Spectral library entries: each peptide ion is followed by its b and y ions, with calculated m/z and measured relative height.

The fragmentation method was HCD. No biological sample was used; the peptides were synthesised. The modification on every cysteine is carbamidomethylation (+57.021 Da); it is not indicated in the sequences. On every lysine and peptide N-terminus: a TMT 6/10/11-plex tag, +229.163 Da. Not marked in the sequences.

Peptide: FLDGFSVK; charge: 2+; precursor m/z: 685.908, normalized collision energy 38
376.276, 94.0 y1; 377.239, 79.0 b1
475.344, 22.0 y2; 490.323, 32.0 b2
562.376, 35.0 y3; 605.350, 100.0 b3
662.371, 14.0 b4; 709.445, 9.0 y4
766.466, 62.0 y5; 809.440, 12.0 b5
881.493, 15.0 y6; 896.472, 11.0 b6
994.577, 10.0 y7

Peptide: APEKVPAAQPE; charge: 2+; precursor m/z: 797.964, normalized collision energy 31
148.060, 2.0 y1; 245.113, 32.0 y2
301.207, 22.0 b1; 373.172, 1.0 y3
492.318, 14.0 b5^2; 527.303, 3.0 b3
540.845, 2.0 b6^2; 576.363, 13.0 b7^2
611.882, 23.0 b8^2; 612.299, 4.0 y6
647.864, 1.0 y10^2; 675.911, 100.0 b9^2
884.561, 5.0 b4; 983.629, 10.0 b5
1151.719, 2.0 b7; 1222.756, 5.0 b8
1294.720, 5.0 y10; 1350.815, 7.0 b9

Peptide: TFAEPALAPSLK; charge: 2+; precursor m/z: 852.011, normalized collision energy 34
331.218, 32.0 b1; 376.276, 37.0 y1
478.286, 28.0 b2; 489.360, 10.0 y2
513.331, 1.0 y8^2; 549.323, 39.0 b3
576.392, 4.0 y3; 673.445, 100.0 y4
678.366, 94.0 b4; 744.482, 33.0 y5
775.419, 6.0 b5; 846.456, 18.0 b6
857.566, 9.0 y6; 928.603, 4.0 y7
959.540, 17.0 b7; 1025.656, 40.0 y8
1030.577, 20.0 b8; 1154.698, 4.0 y9
1225.735, 3.0 y10; 1372.804, 2.0 y11

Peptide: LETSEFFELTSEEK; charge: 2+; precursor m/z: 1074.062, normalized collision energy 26
343.254, 31.0 b1; 376.276, 82.0 y1
472.297, 61.0 b2; 505.318, 55.0 y2
573.345, 32.0 b3; 721.393, 49.0 y4
789.419, 68.0 b5; 822.441, 60.0 y5
935.525, 71.0 y6; 936.488, 82.0 b6
1064.567, 100.0 y7; 1083.556, 29.0 b7
1211.636, 76.0 y8; 1212.599, 93.0 b8
1325.683, 68.0 b9; 1358.704, 48.0 y9
1426.730, 22.0 b10; 1574.779, 20.0 y11
1642.805, 23.0 b12; 1675.826, 32.0 y12
1771.848, 51.0 b13

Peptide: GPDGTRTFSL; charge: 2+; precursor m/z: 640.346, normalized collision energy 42
132.102, 10.0 y1; 219.134, 22.0 y2
287.192, 39.0 b1; 384.244, 4.0 b2
407.224, 15.0 b6^2; 457.748, 13.0 b7^2
499.271, 100.0 b3; 531.282, 2.0 b8^2
556.293, 19.0 b4; 574.799, 11.0 b9^2
623.351, 3.0 y5; 657.341, 10.0 b5
724.399, 3.0 y6; 781.420, 93.0 y7
896.447, 15.0 y8; 993.500, 8.0 y9

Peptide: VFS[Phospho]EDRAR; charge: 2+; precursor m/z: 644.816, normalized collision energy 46
175.119, 68.0 y1; 246.156, 63.0 y2
329.239, 100.0 b1; 402.257, 30.0 y3
476.307, 35.0 b2; 517.284, 10.0 y4